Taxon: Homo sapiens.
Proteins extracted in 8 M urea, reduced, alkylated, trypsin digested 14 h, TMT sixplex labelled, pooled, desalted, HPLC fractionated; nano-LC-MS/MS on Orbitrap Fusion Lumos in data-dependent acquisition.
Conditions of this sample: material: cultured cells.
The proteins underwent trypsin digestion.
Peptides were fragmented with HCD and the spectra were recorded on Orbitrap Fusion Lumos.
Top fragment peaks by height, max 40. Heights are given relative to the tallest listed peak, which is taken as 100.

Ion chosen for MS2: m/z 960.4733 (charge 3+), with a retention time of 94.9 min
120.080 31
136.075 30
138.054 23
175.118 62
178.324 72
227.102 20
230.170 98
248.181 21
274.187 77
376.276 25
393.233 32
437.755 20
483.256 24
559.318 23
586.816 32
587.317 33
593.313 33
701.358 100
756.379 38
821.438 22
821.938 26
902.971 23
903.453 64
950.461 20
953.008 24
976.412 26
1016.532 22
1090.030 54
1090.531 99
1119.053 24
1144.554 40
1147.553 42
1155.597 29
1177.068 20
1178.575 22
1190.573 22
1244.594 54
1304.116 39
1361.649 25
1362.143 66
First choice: (+229.16)-YAEYFLRPMLQYVC(+57.02)DNSPEVR - 0.99
Calculated monoisotopic mass: 2878.3985 Da
Bonds covered: 14 of 20
Precursor neutral mass: 2878.398 Da
Stretches of unproven order: A2-E3, P8-Q11, C14-D15, P18-E19
Assigned peaks: 120.080 -> imm(F); 136.075 -> imm(Y); 175.118 -> y1; 227.102 -> internal PE; 230.170 -> tag ion; 274.187 -> y2; 393.233 -> b1; 483.256 -> y4-17; 586.816 -> b7^2+; 587.317 -> y5; 593.313 -> b3; 701.358 -> y6; 756.379 -> b4; 821.438 -> b11^2+; 821.938 -> b11^2+ iso1; 902.971 -> b12^2+; 903.453 -> b5; 976.412 -> y8; 1016.532 -> b6; 1090.030 -> b15^2+; 1090.531 -> b15^2+ iso1; 1155.597 -> b7-17; 1190.573 -> b17^2+